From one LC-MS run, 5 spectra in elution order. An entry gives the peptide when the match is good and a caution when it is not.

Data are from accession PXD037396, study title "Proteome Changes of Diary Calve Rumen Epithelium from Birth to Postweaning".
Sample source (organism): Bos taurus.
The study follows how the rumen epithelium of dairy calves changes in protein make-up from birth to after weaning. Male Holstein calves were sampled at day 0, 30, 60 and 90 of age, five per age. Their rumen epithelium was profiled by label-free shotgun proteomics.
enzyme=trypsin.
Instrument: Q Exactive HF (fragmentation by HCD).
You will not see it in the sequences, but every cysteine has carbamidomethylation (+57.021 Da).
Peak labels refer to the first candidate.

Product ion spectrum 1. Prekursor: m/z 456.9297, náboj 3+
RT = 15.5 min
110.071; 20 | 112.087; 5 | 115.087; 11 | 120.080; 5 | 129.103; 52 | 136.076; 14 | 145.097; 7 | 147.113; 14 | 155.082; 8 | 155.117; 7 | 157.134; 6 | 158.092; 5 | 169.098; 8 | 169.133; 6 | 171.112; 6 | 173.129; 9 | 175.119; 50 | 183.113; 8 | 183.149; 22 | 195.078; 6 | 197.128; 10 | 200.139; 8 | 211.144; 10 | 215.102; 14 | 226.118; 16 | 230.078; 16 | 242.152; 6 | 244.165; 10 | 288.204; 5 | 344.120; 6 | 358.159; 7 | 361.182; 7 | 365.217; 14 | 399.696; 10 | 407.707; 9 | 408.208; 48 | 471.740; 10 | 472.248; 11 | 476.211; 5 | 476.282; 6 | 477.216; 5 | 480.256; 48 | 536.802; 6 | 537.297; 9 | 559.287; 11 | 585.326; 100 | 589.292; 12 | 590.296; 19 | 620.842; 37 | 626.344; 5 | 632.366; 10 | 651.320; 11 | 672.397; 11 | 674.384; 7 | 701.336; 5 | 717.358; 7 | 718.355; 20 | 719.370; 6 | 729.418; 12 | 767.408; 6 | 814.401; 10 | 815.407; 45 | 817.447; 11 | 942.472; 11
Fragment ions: 175.12 y1, 559.29 y5, 480.26 y8++, 536.80 y9++, 585.33 y10++, 620.84 y11++, 200.14 b2, 158.09 y1-NH3, 942.47 y8-NH3, 471.74 y8-NH3++, 183.11 b2-NH3, 197.13 b4-NH3++, 112.09 R-NH3 immonium, 120.08 F immonium
ID: KAPLPFRPASER (confident, 98%)
PTMs: none
Mass error: -0.1 ppm
From protein: Tankyrase 1 binding protein 1 (TNKS1BP1, A0A3Q1N4H7)
Neutral mass: 1367.767 Da
Residues the ladder does not order: P5-R7, P8-E11

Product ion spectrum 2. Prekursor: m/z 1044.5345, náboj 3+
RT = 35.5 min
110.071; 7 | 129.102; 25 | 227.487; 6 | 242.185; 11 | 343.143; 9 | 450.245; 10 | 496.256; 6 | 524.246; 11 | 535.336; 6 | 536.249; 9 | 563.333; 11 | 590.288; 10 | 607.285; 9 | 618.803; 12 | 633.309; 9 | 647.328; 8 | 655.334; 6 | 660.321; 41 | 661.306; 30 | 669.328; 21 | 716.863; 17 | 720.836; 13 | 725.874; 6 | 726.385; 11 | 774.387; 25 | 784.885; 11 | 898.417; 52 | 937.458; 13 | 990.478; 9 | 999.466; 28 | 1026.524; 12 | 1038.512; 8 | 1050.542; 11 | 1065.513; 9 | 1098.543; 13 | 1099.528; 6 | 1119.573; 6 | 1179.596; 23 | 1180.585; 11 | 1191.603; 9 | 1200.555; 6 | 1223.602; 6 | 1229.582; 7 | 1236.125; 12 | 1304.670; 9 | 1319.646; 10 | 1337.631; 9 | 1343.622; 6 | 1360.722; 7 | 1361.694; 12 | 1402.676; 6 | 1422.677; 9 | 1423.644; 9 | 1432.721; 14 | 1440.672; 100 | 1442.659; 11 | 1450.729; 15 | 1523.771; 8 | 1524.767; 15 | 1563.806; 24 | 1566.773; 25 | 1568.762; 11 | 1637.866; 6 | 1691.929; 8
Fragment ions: 536.25 y4, 607.29 y5, 898.42 y8, 999.47 y9, 1098.54 y10, 1229.58 y11, 1343.62 y12, 1440.67 y13, 720.84 y13++, 1568.76 y14, 784.89 y14++, 1236.13 y22++, 1304.67 y23++, 524.25 b5, 661.31 b6, 774.39 b7, 937.46 b8, 1050.54 b9, 1179.60 b10, 590.29 b10++, 618.80 b11++, 1337.63 b12, 669.33 b12++, 1450.73 b13, 725.87 b13++, 1563.81 b14, 1691.93 b15, 129.10 y1-H2O, 1422.68 y13-H2O, 1423.64 y13-NH3, 1319.65 b12-H2O, 660.32 b12-H2O++, 1432.72 b13-H2O, 716.86 b13-H2O++, 633.31 a6, 1038.51 precursor-H2O+++, 242.19 internal-LK, 343.14 internal-PNM, 110.07 H immonium
ID: ALSDHHIYLEGTLLKPNMVTPGHACTQK (confident, 99%)
PTMs: only the fixed ones
Mass error: +4.0 ppm
From protein: Fructose-bisphosphate aldolase (ALDOA, A0ABI0NJ70)
Neutral mass: 3130.582 Da
Residues the ladder does not order: A1-H5, P21-H23, C25-K28

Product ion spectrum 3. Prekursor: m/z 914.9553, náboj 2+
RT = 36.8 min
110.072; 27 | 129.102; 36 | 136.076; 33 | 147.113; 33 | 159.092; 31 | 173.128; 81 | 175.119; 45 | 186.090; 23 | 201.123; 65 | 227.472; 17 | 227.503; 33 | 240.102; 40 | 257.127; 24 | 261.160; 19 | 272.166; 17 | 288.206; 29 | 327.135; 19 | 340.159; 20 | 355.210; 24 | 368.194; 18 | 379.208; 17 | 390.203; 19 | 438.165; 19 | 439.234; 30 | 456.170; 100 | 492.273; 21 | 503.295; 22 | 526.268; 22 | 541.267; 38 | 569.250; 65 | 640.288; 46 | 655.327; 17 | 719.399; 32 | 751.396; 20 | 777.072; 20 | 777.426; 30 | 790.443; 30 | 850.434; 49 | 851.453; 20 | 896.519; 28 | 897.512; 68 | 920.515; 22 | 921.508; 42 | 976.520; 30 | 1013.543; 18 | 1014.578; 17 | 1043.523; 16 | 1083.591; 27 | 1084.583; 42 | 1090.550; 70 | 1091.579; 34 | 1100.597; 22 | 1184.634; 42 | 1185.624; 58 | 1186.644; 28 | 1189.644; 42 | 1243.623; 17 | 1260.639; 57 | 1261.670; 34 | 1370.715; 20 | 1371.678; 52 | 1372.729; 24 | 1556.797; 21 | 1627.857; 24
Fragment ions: 147.11 y1, 355.21 y3, 492.27 y4, 719.40 y7, 790.44 y8, 976.52 y9, 1090.55 y10, 1189.64 y11, 1260.64 y12, 240.10 b2, 456.17 b4, 569.25 b5, 640.29 b6, 129.10 y1-H2O, 201.12 y2-NH3, 1243.62 y12-NH3, 850.43 y16-H2O++, 438.17 b4-H2O, 541.27 a5, 110.07 H immonium, 159.09 W immonium
ID: [Gln->pyro-Glu]-QQTDIAVNWAGGLHHAK (confident, 99%)
PTMs: cyclisation to pyroglutamate on the N-terminus
Mass error: -3.1 ppm
From protein: Histone deacetylase 1 (HDAC1, Q32PJ8)
Neutral mass: 1827.896 Da
Residues the ladder does not order: Q1-Q2, T3-D4, G11-L13, H15-A16

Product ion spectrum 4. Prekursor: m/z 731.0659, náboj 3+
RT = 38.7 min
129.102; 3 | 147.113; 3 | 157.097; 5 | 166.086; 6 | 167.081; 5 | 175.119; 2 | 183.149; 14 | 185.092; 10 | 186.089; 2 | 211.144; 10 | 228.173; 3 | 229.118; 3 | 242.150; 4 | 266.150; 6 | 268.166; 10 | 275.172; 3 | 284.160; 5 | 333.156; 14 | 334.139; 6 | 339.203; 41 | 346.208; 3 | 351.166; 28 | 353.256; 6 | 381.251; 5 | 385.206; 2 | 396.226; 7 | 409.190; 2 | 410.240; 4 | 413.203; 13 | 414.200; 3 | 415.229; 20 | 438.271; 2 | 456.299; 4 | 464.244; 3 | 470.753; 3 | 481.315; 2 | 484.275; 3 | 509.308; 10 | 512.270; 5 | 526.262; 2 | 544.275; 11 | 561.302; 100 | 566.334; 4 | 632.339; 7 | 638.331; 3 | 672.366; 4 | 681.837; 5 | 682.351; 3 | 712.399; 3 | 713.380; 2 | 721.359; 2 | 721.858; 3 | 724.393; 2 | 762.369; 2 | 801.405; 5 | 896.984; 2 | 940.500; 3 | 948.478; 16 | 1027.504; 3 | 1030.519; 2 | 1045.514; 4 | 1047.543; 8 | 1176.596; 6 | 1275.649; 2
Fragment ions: 175.12 y1, 456.30 y4, 712.40 y16++, 242.15 b3, 561.30 y12-H2O++, 632.34 y14-H2O++
ID: LAGASPATVAAAAAAGSGPKDPLAR (tentative, 60%)
Neutral mass: 2190.176 Da

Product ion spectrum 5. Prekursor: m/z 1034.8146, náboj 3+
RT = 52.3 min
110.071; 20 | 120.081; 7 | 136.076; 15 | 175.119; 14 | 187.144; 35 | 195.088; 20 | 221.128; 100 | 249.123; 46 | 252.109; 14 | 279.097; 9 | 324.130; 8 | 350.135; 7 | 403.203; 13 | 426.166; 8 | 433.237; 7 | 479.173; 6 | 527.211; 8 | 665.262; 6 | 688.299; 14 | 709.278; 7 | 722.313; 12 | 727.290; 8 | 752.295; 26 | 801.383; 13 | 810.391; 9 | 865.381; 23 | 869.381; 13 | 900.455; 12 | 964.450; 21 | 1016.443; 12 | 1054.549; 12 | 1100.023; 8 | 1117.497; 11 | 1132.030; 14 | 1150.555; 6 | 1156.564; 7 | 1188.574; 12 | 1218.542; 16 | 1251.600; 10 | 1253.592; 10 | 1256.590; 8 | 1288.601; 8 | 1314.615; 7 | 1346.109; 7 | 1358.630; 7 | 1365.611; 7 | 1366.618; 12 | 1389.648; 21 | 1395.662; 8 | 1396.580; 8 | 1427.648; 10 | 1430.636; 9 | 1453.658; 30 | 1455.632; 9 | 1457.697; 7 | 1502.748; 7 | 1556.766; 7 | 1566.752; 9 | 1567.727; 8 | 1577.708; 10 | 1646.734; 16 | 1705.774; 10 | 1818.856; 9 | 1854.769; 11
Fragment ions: 175.12 y1, 403.20 y3, 665.26 y5, 752.30 y6, 865.38 y7, 964.45 y8, 1150.56 y10, 1251.60 y11, 1366.62 y12, 1453.66 y13, 1566.75 y14, 1132.03 y20++, 1188.57 y21++, 1288.60 y23++, 1346.11 y24++, 1427.65 y25++, 249.12 b2, 527.21 b4, 727.29 b6, 324.13 y5-H2O++, 688.30 y6-CH4SO, 801.38 y7-CH4SO, 900.46 y8-CH4SO, 1389.65 y13-CH4SO, 1502.75 y14-CH4SO, 1100.02 y20-CH4SO++, 1156.56 y21-CH4SO++, 709.28 b6-H2O, 1455.63 b26-H2O++, 221.13 a2, 279.10 internal-YD, 350.14 internal-YDA, 426.17 internal-FYD, 479.17 internal-YDAE, 110.07 H immonium, 120.08 F immonium, 136.08 Y immonium
ID: TFYDAELAQMQTHISDTSVVLSM[Oxidation]DNNR (confident, 99%)
PTMs: oxidation on M23
Mass error: +4.8 ppm
Neutral mass: 3101.422 Da
Residues the ladder does not order: T1-F2, A5-E6, A8-H13, S18-V19, M23-D24
Likely also present: HNIQFSSFDIFSDEEVR (2+, m/z 1035.47): 252.11 b2, 1430.64 y12, 1577.71 y13, 1705.77 y14, 1818.86 y15